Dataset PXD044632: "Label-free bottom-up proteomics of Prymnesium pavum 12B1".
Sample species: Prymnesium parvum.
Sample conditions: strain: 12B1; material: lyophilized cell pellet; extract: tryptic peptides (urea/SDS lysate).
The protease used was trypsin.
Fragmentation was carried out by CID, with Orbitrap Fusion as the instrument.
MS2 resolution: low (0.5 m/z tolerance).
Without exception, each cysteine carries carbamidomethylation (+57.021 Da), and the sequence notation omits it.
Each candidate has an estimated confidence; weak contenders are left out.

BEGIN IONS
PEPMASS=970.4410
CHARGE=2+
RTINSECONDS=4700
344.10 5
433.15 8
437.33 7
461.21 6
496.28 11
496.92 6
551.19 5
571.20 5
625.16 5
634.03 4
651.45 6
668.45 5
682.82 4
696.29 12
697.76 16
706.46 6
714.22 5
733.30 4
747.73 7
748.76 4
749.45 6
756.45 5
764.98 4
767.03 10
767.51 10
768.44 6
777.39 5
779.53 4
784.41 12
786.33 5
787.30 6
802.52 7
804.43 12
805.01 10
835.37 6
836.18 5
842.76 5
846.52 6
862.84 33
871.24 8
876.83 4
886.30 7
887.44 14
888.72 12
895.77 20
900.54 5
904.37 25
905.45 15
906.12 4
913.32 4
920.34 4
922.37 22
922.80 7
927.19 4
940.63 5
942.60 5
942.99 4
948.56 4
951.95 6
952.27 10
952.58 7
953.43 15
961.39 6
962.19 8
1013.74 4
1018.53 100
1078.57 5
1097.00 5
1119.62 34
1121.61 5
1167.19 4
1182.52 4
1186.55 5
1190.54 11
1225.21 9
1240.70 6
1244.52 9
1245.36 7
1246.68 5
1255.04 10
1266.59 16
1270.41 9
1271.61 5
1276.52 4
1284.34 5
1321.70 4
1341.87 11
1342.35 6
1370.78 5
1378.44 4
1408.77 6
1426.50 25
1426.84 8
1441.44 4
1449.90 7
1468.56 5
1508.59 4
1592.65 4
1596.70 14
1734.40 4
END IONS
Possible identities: {"TNQGICFTPGPAAEDAYK": "almost certain, 99%"}
Formula: C84H126N22O29S
Mass error: -5.5 ppm
Intensity explained: 39%
Backbone bonds with an ion: 9 of 17
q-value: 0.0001
Protein match: Uncharacterized protein (AB1Y20_014405, A0AB34IGP9)
Location: 150-167
Species: Prymnesium parvum
Precursor neutral mass: 1938.867 Da
Annotated peaks: 1018.53 y10; 1119.62 y11; 862.84 y16^2; 904.37 b8-H2O or y9-NH3; 1426.50 y13; 922.37 b8; 1266.59 y12; 1596.70 y15; 804.43 b7-NH3; 696.29 y6; 496.28 y4 or b5-H2O; 767.51 y7; 1244.52 b12; 1245.36 b12+i; 768.44 y7+i; 344.10 b3; 625.16 y5